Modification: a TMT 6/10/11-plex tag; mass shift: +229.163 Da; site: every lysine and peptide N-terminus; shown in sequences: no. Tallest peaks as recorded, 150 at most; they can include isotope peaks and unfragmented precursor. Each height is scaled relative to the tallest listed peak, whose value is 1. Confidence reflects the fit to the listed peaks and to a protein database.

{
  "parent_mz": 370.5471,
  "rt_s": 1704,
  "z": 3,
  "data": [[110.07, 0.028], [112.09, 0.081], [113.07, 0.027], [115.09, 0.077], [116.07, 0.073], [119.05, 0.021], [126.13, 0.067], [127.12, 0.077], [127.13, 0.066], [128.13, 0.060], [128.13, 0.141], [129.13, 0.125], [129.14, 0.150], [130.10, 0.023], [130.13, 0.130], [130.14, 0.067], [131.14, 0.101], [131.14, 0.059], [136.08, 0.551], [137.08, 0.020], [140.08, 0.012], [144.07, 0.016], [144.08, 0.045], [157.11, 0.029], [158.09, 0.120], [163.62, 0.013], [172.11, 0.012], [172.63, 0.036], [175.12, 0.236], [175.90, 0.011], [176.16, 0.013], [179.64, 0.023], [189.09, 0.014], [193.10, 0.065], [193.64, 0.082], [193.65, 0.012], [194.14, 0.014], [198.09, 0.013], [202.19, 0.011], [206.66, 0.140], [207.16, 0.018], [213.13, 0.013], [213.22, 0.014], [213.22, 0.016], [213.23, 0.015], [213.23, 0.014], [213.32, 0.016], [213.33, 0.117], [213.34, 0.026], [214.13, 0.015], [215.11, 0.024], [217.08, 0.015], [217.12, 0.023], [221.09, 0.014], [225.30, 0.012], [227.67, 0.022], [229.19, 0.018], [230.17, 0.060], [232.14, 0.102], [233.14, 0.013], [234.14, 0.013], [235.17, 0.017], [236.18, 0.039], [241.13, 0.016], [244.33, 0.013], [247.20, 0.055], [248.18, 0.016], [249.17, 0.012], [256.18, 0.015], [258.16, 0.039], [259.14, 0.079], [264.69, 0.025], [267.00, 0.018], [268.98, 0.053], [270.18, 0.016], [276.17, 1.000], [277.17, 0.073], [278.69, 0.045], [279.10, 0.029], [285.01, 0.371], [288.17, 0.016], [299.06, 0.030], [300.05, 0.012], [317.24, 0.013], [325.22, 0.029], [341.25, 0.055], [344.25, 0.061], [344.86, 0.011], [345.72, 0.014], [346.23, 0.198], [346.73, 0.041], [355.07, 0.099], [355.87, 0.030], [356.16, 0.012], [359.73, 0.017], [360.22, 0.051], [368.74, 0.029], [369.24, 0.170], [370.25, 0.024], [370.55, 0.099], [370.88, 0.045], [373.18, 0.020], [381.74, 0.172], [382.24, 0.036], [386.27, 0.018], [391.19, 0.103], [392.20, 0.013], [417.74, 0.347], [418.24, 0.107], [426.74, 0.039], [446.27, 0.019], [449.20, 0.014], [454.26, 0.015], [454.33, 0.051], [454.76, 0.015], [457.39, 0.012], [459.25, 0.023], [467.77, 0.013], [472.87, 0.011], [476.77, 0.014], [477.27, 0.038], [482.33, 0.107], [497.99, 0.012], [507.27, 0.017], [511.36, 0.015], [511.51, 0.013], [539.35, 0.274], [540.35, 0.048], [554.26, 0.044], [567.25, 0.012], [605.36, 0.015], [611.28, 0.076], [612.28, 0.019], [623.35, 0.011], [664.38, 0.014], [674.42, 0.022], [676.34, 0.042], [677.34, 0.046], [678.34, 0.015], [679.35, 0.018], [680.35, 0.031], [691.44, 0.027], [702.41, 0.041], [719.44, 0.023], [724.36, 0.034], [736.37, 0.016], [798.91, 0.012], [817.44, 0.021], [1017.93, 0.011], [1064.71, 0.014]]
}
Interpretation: RLGYDTR
Assignment confidence: 99%
Modifications: only the fixed ones
Matched intensity: 61%
Bonds covered: 6 of 6
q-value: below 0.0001
Organism: Equus caballus
Matched peaks: {"112.09": "immonium R-NH3", "126.13": "reporter", "127.12": "reporter", "127.13": "reporter", "128.13": "reporter", "128.13": "reporter", "129.13": "reporter", "129.14": "reporter", "130.13": "reporter", "130.14": "reporter", "131.14": "reporter", "131.14": "reporter", "136.08": "immonium Y", "137.08": "immonium Y iso1", "157.11": "y1-H2O", "158.09": "y1-NH3", "175.12": "y1", "189.09": "DT-CO internal", "193.10": "GY-CO internal", "193.64": "b1 2+", "194.14": "b1 2+ iso1", "217.08": "DT internal", "221.09": "GY internal", "230.17": "cleaved tag", "258.16": "y2-H2O", "259.14": "y2-NH3", "270.18": "b3-NH3 2+", "276.17": "y2", "277.17": "y2 iso1", "278.69": "b3 2+", "279.10": "YD internal", "360.22": "b4 2+", "370.55": "prec 3+", "370.88": "prec 3+ iso1", "373.18": "y3-H2O", "386.27": "b1", "391.19": "y3", "392.20": "y3 iso1", "417.74": "b5 2+", "418.24": "b5 2+ iso1", "449.20": "LGYD internal", "459.25": "b6-H2O 2+", "482.33": "b2-NH3", "539.35": "b3-NH3", "540.35": "b3-NH3 iso1", "554.26": "y4", "611.28": "y5", "612.28": "y5 iso1", "691.44": "a4", "702.41": "b4-NH3", "719.44": "b4", "724.36": "y6", "817.44": "b5-NH3"}

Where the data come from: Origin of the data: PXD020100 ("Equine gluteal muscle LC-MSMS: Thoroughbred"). This sample is of Equus caballus origin. Sample details: strain: Thoroughbred; material: gluteus medius muscle; mixed groups: 5 RER-susceptible and 5 control horses in one TMT11 multiplex. Proteins were cut into peptides with trypsin. Spectrometer: Q Exactive HF.